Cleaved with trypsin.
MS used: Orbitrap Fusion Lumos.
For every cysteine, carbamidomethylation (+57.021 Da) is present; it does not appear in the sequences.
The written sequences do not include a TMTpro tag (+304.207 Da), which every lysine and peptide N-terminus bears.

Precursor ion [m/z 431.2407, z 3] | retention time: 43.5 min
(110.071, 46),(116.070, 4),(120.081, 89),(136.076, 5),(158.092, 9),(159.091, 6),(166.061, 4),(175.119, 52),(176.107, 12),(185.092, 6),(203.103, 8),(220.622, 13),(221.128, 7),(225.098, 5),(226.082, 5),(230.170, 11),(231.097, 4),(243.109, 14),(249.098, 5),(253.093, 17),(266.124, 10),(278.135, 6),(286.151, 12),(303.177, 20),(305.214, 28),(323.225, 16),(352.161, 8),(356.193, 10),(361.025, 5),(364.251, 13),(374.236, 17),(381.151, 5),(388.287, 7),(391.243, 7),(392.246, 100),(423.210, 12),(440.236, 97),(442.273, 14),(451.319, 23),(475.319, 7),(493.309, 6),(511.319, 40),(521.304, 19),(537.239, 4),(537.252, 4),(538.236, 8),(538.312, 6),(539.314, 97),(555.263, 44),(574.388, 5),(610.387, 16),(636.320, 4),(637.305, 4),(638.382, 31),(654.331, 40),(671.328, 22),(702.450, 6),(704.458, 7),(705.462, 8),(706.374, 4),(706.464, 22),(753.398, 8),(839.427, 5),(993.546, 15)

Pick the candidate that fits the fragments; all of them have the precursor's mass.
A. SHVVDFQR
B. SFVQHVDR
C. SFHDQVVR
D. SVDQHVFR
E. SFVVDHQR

(E)
Totals of matched b and y ions: 3 for A, 6 for B, 4 for C, 2 for D and 11 for E.

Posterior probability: 99%
Marked peaks:
m/z 110.071: imm(H)
m/z 120.081: imm(F)
m/z 158.092: y1-NH3
m/z 175.119: y1
m/z 220.622: y3^2
m/z 225.098: internal DH-CO
m/z 253.093: internal DH
m/z 266.124: internal HQ
m/z 278.135: y4^2
m/z 286.151: y2-NH3
m/z 303.177: y2
m/z 305.214: cleaved tag
m/z 352.161: internal VDH
m/z 364.251: a1
m/z 381.151: internal DHQ
m/z 392.246: b1
m/z 423.210: y3-NH3
m/z 440.236: y3
m/z 511.319: a2
m/z 521.304: b2-H2O
m/z 537.252: y4-H2O
m/z 538.236: y4-NH3
m/z 539.314: b2
m/z 555.263: y4
m/z 610.387: a3
m/z 636.320: y5-H2O
m/z 637.305: y5-NH3
m/z 638.382: b3
m/z 654.331: y5
m/z 753.398: y6